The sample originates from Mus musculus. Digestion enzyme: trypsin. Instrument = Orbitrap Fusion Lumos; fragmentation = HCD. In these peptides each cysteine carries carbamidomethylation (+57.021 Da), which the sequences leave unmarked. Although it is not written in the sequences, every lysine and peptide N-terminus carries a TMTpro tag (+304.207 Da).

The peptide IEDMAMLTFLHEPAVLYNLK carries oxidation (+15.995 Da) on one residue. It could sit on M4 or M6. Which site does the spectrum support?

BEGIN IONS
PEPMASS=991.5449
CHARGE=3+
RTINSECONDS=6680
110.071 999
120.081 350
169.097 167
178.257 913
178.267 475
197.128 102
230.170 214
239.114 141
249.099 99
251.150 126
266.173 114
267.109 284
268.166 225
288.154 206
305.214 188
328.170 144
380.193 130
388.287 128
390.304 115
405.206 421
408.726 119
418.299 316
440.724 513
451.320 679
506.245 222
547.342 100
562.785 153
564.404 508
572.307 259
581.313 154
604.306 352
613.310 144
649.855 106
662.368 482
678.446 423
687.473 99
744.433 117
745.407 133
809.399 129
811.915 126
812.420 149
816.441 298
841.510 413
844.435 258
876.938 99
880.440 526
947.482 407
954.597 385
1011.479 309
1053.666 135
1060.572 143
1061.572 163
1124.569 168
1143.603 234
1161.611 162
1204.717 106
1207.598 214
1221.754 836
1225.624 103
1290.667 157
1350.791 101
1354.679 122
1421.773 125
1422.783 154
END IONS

So it is M4: IEDM[Oxidation]AMLTFLHEPAVLYNLK. M4, not M6, is consistent with b4 at 809.399 and b5 at 880.440.

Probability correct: 99%
Ions assigned:
m/z 110.071: imm. H
m/z 120.081: imm. F
m/z 169.097: PA internal
m/z 239.114: HE-CO internal
m/z 249.099: HE-H2O internal
m/z 251.150: LH internal
m/z 267.109: HE internal
m/z 268.166: PAV internal
m/z 305.214: whole tag
m/z 380.193: LHE internal
m/z 390.304: a1
m/z 418.299: b1
m/z 451.320: y1
m/z 547.342: b2
m/z 564.404: y2
m/z 662.368: b3
m/z 678.446: y3
m/z 744.433: y10++
m/z 745.407: b4-CH4SO
m/z 809.399: b4
m/z 811.915: b11++
m/z 812.420: b11++ isotope
m/z 816.441: b5-CH4SO
m/z 841.510: y4
m/z 880.440: b5
m/z 947.482: b6-CH4SO
m/z 954.597: y5
m/z 1011.479: b6
m/z 1053.666: y6
m/z 1060.572: b7-CH4SO
m/z 1061.572: b7-CH4SO isotope
m/z 1124.569: b7
m/z 1161.611: b8-CH4SO
m/z 1204.717: y8-NH3
m/z 1207.598: b8-H2O
m/z 1221.754: y8
m/z 1225.624: b8
m/z 1350.791: y9
m/z 1354.679: b9-H2O
m/z 1421.773: b10-CH4SO
m/z 1422.783: b10-CH4SO isotope